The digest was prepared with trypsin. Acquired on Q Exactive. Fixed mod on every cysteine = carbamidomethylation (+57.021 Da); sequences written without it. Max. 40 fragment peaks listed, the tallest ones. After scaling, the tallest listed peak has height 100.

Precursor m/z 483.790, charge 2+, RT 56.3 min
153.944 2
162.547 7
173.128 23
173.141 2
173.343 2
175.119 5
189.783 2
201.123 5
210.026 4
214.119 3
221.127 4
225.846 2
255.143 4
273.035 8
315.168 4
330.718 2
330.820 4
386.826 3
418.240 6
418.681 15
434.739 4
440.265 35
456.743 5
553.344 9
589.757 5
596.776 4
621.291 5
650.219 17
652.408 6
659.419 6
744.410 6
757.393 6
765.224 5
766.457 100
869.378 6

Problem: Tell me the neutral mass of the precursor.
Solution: Take the m/z, subtract 1.00728, multiply what remains by 2, and you get 965.565 Da.

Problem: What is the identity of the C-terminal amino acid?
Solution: R, arginine.

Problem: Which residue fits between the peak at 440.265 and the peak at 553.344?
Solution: The step is 113.079; leucine or isoleucine (L/I) has residue mass 113.084 and matches it.

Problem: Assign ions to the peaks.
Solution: y1 (175.119), y4 (440.265), y5 (553.344), y6 (652.408), y8 (766.457), b2 (201.123), b4 (315.168), y2-17 (255.143), a2 (173.128), int. GGV (214.119)

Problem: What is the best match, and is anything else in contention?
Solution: {"SLGGVIPAPR": "confident"}